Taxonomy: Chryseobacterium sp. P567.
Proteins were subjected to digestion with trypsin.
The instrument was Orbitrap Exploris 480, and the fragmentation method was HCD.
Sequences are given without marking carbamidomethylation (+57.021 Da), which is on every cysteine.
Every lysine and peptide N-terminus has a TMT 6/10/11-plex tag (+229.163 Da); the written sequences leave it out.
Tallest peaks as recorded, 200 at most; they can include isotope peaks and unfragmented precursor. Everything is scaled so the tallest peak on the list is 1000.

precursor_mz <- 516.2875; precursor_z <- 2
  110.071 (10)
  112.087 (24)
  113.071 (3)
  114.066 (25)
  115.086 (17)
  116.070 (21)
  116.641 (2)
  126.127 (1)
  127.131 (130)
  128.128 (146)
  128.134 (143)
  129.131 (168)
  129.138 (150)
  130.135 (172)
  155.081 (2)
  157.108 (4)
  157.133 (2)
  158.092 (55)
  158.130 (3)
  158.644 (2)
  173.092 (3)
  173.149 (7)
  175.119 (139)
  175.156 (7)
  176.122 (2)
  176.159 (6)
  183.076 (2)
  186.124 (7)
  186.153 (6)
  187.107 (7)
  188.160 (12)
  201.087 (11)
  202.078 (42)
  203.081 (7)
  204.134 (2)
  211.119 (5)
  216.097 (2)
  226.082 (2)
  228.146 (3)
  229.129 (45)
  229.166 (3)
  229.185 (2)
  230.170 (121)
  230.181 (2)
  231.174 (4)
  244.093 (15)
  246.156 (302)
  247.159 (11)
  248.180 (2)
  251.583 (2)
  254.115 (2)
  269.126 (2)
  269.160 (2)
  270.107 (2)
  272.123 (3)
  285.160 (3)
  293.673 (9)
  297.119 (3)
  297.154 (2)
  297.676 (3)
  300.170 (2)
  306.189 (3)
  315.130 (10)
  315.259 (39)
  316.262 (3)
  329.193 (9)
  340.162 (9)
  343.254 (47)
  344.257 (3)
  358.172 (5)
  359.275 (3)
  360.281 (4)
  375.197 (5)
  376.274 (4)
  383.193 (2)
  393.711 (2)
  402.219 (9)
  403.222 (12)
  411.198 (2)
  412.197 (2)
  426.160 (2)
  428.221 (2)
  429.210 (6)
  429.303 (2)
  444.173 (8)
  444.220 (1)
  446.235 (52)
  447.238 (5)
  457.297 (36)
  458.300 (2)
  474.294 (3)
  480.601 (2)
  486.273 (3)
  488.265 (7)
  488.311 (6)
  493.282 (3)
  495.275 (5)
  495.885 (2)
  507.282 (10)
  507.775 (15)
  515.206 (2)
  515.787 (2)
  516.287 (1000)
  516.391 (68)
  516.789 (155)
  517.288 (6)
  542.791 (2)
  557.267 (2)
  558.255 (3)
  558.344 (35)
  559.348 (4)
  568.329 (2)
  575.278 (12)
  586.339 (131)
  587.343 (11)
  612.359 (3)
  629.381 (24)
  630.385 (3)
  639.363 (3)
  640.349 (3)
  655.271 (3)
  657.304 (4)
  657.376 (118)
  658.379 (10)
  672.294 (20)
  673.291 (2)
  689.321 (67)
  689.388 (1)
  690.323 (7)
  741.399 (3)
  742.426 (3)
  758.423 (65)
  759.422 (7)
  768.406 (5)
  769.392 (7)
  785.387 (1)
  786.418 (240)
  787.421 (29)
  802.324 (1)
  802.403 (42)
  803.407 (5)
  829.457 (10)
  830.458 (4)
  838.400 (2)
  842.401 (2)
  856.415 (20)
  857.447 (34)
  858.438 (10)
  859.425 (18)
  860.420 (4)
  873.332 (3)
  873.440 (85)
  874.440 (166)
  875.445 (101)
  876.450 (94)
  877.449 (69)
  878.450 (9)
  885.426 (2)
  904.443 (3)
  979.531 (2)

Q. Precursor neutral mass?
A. Mass (neutral) 1030.560 Da, computed as (m/z − 1.00728) × 2.

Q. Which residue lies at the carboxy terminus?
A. The residue is arginine (R).

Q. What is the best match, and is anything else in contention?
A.
- INEAEAR	very high, 99%

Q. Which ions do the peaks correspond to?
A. y(1) 175.119, y(2) 246.156, y(3) 375.197, y(4) 446.235, y(5) 575.278, y(6) 689.321, b(1) 343.254, b(2) 457.297, b(3) 586.339, b(4) 657.376, b(5) 786.418, y(1)-18 157.108, y(1)-17 158.092, y(2)-18 228.146, y(2)-17 229.129, y(3)-17 358.172, y(4)-18 428.221, y(4)-17 429.210, y(5)-18 557.267, y(5)-17 558.255, y(6)-17 672.294, b(3)-18 568.329, b(4)-18 639.363, b(4)-17 640.349, b(5)-18 768.406, b(5)-17 769.392, a(1) 315.259, a(2) 429.303, a(3) 558.344, a(4) 629.381, a(5) 758.423, precursor-18^2 507.282, precursor-17^2 507.775, precursor^2 516.287, int(EA-28) 173.092, int(EA-18) 183.076, int(EA) 201.087, int(NE-28) 216.097, int(NE-18) 226.082, int(NE) 244.093, int(AEA-18) 254.115, int(AEA) 272.123, int(NEA-18) 297.119, int(NEA) 315.130, int(NEAE) 444.173, immonium R-17 112.087, tag ion 230.170, reporter ion 126.127, reporter ion 127.131, reporter ion 128.128, reporter ion 128.134, reporter ion 129.131, reporter ion 129.138, reporter ion 130.135, y(1) isotope 176.122, tag ion isotope 231.174, y(2) isotope 247.159, a(1) isotope 316.262, b(1) isotope 344.257, y(4) isotope 447.238, b(2) isotope 458.300, precursor^2 isotope 516.789, precursor^2 2nd isotope 517.288, a(3) isotope 559.348, b(3) isotope 587.343, a(4) isotope 630.385, b(4) isotope 658.379, y(6) isotope 690.323, a(5) isotope 759.422, b(5) isotope 787.421

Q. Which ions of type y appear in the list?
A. y1, y2, y3, y4, y5 and y6.

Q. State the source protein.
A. 1,4-dihydroxy-2-naphthoate octaprenyltransferase (menA, A0AAD1DV98, Chryseobacterium indologenes), residues 75 to 81.

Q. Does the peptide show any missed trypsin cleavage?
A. None present.

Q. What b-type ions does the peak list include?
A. b1, b2, b3, b4 and b5.